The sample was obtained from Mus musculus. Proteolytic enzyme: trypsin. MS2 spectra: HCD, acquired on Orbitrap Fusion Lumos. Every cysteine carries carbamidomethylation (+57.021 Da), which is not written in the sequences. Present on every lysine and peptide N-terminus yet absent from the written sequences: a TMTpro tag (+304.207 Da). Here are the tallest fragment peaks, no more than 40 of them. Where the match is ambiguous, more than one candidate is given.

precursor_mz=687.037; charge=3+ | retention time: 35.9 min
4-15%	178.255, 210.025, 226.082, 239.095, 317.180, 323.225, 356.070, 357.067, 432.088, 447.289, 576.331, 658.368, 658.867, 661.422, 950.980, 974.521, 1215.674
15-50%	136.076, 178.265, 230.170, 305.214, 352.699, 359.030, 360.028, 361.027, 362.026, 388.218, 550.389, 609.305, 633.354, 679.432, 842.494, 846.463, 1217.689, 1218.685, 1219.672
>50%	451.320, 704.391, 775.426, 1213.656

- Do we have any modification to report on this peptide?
  Nope.

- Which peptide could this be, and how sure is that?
  #1 AAEGAAAQNEYEVK 0.99

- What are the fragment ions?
  136.076 Y immonium
305.214 whole tag
447.289 b2
451.320 y1
550.389 y2
576.331 b3
633.354 b4
661.422 y3-H2O
679.432 y3
704.391 b5
775.426 b6
842.494 y4
846.463 b7
974.521 b8

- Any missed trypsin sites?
  Missed cleavages: none.

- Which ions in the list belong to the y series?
  y1, y2, y3 and y4.

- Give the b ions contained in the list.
  b2, b3, b4, b5, b6, b7 and b8.